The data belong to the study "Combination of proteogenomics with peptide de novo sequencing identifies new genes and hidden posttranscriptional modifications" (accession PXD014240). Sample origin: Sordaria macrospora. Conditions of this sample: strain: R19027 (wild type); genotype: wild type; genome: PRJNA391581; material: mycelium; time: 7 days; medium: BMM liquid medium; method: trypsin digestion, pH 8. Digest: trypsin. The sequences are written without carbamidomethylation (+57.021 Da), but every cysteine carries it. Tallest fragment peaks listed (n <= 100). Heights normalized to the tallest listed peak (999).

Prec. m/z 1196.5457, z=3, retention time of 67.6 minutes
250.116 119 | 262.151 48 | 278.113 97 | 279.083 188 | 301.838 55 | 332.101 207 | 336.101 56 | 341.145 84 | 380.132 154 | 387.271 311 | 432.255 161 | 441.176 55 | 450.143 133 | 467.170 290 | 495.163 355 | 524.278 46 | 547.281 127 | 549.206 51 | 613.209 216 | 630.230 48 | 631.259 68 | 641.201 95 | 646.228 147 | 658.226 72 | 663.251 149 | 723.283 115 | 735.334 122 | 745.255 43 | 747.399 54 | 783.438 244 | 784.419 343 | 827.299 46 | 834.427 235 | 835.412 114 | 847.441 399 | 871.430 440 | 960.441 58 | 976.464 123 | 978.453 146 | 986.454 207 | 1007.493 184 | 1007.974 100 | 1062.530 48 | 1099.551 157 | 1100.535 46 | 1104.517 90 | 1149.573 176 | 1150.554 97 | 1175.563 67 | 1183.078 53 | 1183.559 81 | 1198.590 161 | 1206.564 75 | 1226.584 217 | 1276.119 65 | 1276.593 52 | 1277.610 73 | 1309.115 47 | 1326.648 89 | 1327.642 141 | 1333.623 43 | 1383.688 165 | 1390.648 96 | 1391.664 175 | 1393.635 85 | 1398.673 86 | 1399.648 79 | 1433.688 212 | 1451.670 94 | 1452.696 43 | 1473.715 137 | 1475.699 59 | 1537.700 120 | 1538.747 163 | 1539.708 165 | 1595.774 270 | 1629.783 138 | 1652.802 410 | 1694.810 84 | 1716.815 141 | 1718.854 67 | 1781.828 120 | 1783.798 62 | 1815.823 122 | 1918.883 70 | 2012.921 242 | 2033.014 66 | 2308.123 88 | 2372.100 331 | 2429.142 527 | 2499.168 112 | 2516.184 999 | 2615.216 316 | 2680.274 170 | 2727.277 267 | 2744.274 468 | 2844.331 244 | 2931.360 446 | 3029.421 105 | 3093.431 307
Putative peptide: unknown
Measured neutral mass: 3586.615 Da